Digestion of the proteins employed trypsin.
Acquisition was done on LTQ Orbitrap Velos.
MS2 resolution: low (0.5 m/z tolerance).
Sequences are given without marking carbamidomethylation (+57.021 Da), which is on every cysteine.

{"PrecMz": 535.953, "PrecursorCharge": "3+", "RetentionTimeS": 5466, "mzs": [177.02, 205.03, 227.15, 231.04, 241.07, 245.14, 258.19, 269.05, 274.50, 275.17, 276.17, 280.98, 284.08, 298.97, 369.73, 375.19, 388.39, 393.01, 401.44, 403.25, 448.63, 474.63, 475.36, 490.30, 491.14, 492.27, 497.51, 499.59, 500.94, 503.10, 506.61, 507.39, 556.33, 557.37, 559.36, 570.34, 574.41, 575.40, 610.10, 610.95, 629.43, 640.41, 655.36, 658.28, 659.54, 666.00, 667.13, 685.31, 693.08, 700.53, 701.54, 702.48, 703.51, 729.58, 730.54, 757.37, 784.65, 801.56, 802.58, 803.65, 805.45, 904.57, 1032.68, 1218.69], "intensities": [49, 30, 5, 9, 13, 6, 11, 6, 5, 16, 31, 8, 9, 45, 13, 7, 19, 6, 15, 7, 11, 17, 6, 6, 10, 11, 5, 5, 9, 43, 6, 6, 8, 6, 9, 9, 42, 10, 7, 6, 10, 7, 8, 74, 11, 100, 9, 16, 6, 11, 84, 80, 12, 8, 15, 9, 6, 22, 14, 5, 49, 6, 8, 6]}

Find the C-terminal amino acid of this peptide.
That is lysine (K).

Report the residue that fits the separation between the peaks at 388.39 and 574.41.
The spacing of 186.02 matches tryptophan (W), whose residue mass is 186.08.

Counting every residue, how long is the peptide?
14 amino acid residues.

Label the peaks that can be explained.
* 275.17 = y2 +QK
* 388.39 = y3 +L
* 574.41 = y4 +W
* 702.48 = y5 +Q
* 801.56 = y6 +V
* 401.44 = y6 2+
* 474.63 = y7 2+ +F
* 666.00 = y11 2+
* 701.54 = y12 2+ +A
* 205.03 = b2 +GF
* 276.17 = b3 +A
* 559.36 = b6 +PAD
* 658.28 = b7 +V
* 805.45 = b8 +F
* 403.25 = b8 2+
* 904.57 = b9 +V
* 1032.68 = b10 +Q
* 1218.69 = b11 +W
* 610.10 = b11 2+
* 730.54 = b13 2+ +LQ
* 556.33 = y4-H2O
* 640.41 = b7-H2O
* 177.02 = a2
* 258.19 = b3-H2O or y2-NH3
* 575.40 = y4 isotope
* 703.51 = y5 isotope
* 802.58 = y6 isotope

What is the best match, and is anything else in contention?
* GFAPADVFVQWLQK (confident)

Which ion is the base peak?
Ion y11 2+ is the peak at m/z 666.00: the last 11 residues (PADVFVQWLQK), charge 2+.